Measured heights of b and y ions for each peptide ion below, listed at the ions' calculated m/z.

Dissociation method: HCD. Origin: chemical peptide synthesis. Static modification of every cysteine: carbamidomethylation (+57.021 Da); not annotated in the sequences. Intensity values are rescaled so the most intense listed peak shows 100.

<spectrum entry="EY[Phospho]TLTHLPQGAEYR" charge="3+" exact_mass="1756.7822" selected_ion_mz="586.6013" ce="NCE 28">
<mz_values>175.119 338.182 373.080 410.701 413.163 467.243 469.705 535.773 538.262 595.283 642.838 693.362 723.342 820.395 825.318 933.479 938.402</mz_values>
<intensity_values>3 17 5 69 15 11 2 4 7 56 7 11 19 100 11 9 9</intensity_values>
<annotation>"y1" "y2" "b2" "y7 2+" "b6 2+" "y8 2+" "b7 2+" "y9 2+" "y4" "y5" "y11 2+" "y12 2+" "y6" "y7" "b6" "y8" "b7"</annotation>
</spectrum>

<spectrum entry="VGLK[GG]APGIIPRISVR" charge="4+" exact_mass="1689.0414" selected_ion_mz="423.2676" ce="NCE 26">
<mz_values>157.097 175.119 256.663 270.181 292.182 340.708 364.232 369.905 393.584 420.774 474.303 477.316 505.827 511.991 512.319 530.998 554.353 583.356 589.872 710.941 737.430 850.515</mz_values>
<intensity_values>2 2 2 2 2 1 12 68 1 11 7 12 59 7 11 6 100 20 18 5 3 2</intensity_values>
<annotation>"b2" "y1" "b4 2+" "b3" "b5 2+" "b6 2+" "y6 2+" "y10 3+" "y11 3+" "y7 2+" "y4" "y8 2+" "y9 2+" "y13 3+" "b4" "y14 3+" "y10 2+" "b5" "y11 2+" "y12 2+" "b7" "b8"</annotation>
</spectrum>

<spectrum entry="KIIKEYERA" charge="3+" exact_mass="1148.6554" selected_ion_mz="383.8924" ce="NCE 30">
<mz_values>242.186 246.156 269.635 355.270 375.199 398.203 454.745 483.365 511.287 538.262 667.305 795.400 908.484</mz_values>
<intensity_values>25 23 4 9 47 77 45 2 38 92 100 81 11</intensity_values>
<annotation>"b2" "y2" "y4 2+" "b3" "y3" "y6 2+" "y7 2+" "b4" "y8 2+" "y4" "y5" "y6" "y7"</annotation>
</spectrum>

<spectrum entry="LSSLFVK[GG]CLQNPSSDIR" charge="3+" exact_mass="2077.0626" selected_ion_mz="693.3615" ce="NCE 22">
<mz_values>175.119 201.123 288.155 288.203 337.677 394.698 401.239 490.262 515.270 548.308 577.294 595.285 645.847 647.376 674.347 702.869 716.354 765.888 788.390 839.422 895.965 916.448 939.481 982.997 1029.532 1189.563</mz_values>
<intensity_values>11 38 6 24 13 12 9 5 8 11 7 8 11 16 100 16 64 49 49 84 19 15 50 31 8 7</intensity_values>
<annotation>"y1" "b2" "b3" "y2" "y6 2+" "y7 2+" "b4" "y4" "y9 2+" "b5" "y5" "y10 2+" "b10 2+" "b6" "y6" "b11 2+" "y11 2+" "y12 2+" "y7" "y13 2+" "y14 2+" "y8" "y15 2+" "y16 2+" "y9" "y10"</annotation>
</spectrum>

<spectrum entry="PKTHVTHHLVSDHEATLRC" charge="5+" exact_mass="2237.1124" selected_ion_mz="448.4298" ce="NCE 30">
<mz_values>179.048 226.155 313.503 335.150 401.222 443.714 448.234 451.574 469.751 479.902 497.260 501.227 526.293 544.743 549.281 559.271 575.828 594.277 620.318 650.819 676.857 719.349 749.361</mz_values>
<intensity_values>9 6 3 8 11 14 100 7 15 8 5 5 7 12 38 5 3 19 42 12 14 7 16</intensity_values>
<annotation>"y1" "b2" "b8 3+" "y2" "b7 2+" "y7 2+" "y3" "b12 3+" "b8 2+" "y12 3+" "b13 3+" "y8 2+" "b9 2+" "y9 2+" "y4" "y14 3+" "b10 2+" "y10 2+" "y5" "y11 2+" "b12 2+" "y12 2+" "y6"</annotation>
</spectrum>

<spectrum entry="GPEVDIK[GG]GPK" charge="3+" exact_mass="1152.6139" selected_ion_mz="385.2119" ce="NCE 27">
<mz_values>147.113 155.081 244.166 272.166 284.124 301.187 328.708 383.193 386.222 435.756 498.219 543.325 548.803 611.304 656.409 771.436 870.504</mz_values>
<intensity_values>11 39 23 1 29 100 4 12 3 4 26 39 8 10 9 23 2</intensity_values>
<annotation>"y1" "b2" "y2" "y4 2+" "b3" "y3" "y5 2+" "b4" "y6 2+" "y7 2+" "b5" "y4" "y9 2+" "b6" "y5" "y6" "y7"</annotation>
</spectrum>

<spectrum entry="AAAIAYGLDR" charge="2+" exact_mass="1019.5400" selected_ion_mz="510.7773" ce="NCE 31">
<mz_values>143.081 175.119 214.119 290.146 312.161 327.203 398.240 403.230 404.222 460.251 623.315 694.352 807.436 878.473 949.510</mz_values>
<intensity_values>23 10 47 2 1 13 4 2 3 24 51 100 24 20 1</intensity_values>
<annotation>"b2" "y1" "b3" "y2" "y5 2+" "b4" "b5" "y3" "y7 2+" "y4" "y5" "y6" "y7" "y8" "y9"</annotation>
</spectrum>

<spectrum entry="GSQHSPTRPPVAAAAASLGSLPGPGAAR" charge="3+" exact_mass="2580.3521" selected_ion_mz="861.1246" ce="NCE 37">
<mz_values>145.061 175.119 313.174 410.178 471.267 474.736 497.210 528.289 572.797 608.315 625.342 643.834 679.352 714.871 738.426 750.389 793.905 825.458 851.412 865.981 882.479 995.563 1043.082 1082.595 1086.598 1153.632 1155.127 1224.670 1295.707 1366.744 1437.781</mz_values>
<intensity_values>5 29 5 12 7 5 32 11 8 38 100 33 40 24 12 12 5 23 5 4 70 25 32 34 26 20 9 15 8 4 6</intensity_values>
<annotation>"b2" "y1" "y7 2+" "b4" "y5" "b9 2+" "b5" "y6" "b11 2+" "b12 2+" "y7" "b13 2+" "b14 2+" "b15 2+" "y8" "b16 2+" "b17 2+" "y9" "b8" "y20 2+" "y10" "y11" "y23 2+" "y12" "y24 2+" "y13" "y25 2+" "y14" "y15" "y16" "y17"</annotation>
</spectrum>

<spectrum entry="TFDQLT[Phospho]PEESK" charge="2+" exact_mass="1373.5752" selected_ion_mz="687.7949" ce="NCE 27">
<mz_values>147.113 234.145 249.123 363.187 364.150 492.209 563.737 589.283 605.293 637.271 770.297 883.381 1126.466</mz_values>
<intensity_values>9 21 53 9 29 23 9 100 12 8 32 37 96</intensity_values>
<annotation>"y1" "y2" "b2" "y3" "b3" "b4" "y9 2+" "y5" "b5" "y10 2+" "y6" "y7" "y9"</annotation>
</spectrum>

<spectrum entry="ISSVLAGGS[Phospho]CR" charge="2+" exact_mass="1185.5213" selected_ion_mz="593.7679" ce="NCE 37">
<mz_values>175.119 201.123 288.155 335.150 387.224 616.191 687.228 800.312</mz_values>
<intensity_values>90 100 11 49 21 22 30 15</intensity_values>
<annotation>"y1" "b2" "b3" "y2" "b4" "y5" "y6" "y7"</annotation>
</spectrum>

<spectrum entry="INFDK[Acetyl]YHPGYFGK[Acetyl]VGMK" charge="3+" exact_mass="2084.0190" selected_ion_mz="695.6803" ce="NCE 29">
<mz_values>147.113 228.134 335.175 375.203 434.243 563.292 631.821 661.370 713.353 798.406 808.439 855.919 929.453 969.964 986.475 1028.523 1125.576 1262.635 1425.698</mz_values>
<intensity_values>22 57 23 3 10 22 12 13 4 41 10 57 100 3 61 14 92 13 4</intensity_values>
<annotation>"y1" "b2" "y3" "b3" "y4" "y10 2+" "y11 2+" "y6" "y12 2+" "y13 2+" "y7" "y14 2+" "y15 2+" "b16 2+" "y16 2+" "y9" "y10" "y11" "y12"</annotation>
</spectrum>

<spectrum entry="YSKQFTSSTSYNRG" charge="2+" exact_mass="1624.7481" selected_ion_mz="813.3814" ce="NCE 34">
<mz_values>232.140 251.103 379.198 507.256 509.247 596.279 654.325 688.334 697.326 731.850 784.358 871.390 972.438 1119.506 1247.565 1375.660</mz_values>
<intensity_values>4 9 8 30 6 12 5 16 15 5 19 43 75 100 66 6</intensity_values>
<annotation>"y2" "b2" "b3" "b4" "y4" "y5" "b5" "y12 2+" "y6" "y13 2+" "y7" "y8" "y9" "y10" "y11" "y12"</annotation>
</spectrum>

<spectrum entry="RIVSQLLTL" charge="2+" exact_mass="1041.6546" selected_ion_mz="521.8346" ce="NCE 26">
<mz_values>132.102 233.150 292.679 346.234 349.221 369.261 405.763 456.293 584.352 697.436 810.520 911.567</mz_values>
<intensity_values>8 67 3 4 15 4 12 50 28 71 100 15</intensity_values>
<annotation>"y1" "y2" "b5 2+" "y3" "b6 2+" "b3" "b7 2+" "b4" "b5" "b6" "b7" "b8"</annotation>
</spectrum>